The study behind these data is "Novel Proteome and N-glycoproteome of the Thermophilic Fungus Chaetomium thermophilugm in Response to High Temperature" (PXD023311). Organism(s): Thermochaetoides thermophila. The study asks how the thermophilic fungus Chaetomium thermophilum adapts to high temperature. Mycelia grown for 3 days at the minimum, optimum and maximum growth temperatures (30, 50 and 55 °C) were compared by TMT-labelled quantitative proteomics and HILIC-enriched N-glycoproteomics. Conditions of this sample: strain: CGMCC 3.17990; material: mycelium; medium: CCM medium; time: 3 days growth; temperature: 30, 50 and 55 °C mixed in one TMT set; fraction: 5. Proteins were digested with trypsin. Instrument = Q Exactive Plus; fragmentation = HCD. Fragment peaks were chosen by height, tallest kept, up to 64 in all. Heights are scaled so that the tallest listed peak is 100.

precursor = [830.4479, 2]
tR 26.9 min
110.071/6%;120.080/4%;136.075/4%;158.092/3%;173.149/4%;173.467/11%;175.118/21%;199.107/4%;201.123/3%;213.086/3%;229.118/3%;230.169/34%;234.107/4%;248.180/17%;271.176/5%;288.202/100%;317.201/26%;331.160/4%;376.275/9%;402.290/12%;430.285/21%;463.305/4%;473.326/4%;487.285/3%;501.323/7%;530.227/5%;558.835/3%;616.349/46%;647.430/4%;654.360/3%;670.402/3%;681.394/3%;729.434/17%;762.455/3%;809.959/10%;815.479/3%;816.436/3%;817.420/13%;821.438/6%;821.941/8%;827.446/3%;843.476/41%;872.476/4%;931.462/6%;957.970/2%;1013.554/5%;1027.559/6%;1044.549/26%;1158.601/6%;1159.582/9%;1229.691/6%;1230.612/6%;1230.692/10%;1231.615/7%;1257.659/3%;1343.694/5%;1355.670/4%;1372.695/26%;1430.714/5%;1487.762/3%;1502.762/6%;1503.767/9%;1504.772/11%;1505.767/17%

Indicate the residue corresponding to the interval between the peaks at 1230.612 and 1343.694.
The separation is 113.082, consistent with leucine or isoleucine (L/I) at residue mass 113.084.

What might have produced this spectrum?
  (+229.16)-SIADLNPSMVDIR (confident)

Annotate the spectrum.
158.092 y1-NH3, 175.118 y1, 201.123 int. DL-CO, 229.118 int. DL, 230.169 intact tag, 271.176 y2-NH3, 288.202 y2, 317.201 b1, 402.290 a2, 430.285 b2, 473.326 a3, 501.323 b3, 530.227 int. PSMVD, 616.349 b4, 729.434 b5, 815.479 a6, 817.420 y7, 821.438 parent-H2O 2+, 821.941 parent-NH3 2+, 843.476 b6, 931.462 y8, 1027.559 b8, 1044.549 y9, 1158.601 b9, 1159.582 y10, 1230.612 y11, 1231.615 y11 isotope, 1257.659 b10, 1343.694 y12, 1355.670 b11-NH3, 1372.695 b11

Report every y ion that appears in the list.
y1, y2, y7, y8, y9, y10, y11 and y12.

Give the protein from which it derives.
L-lactate dehydrogenase (cytochrome) (CTHT_0032370, G0S561, Chaetomium thermophilum), residues 450 to 462.

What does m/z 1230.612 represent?
The peak at m/z 1230.612 comes from y11, that is, the last 11 residues (ADLNPSMVDIR), charge 1+.

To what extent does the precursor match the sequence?
The mass error is -3.1 ppm, as the calculated m/z is 830.4505.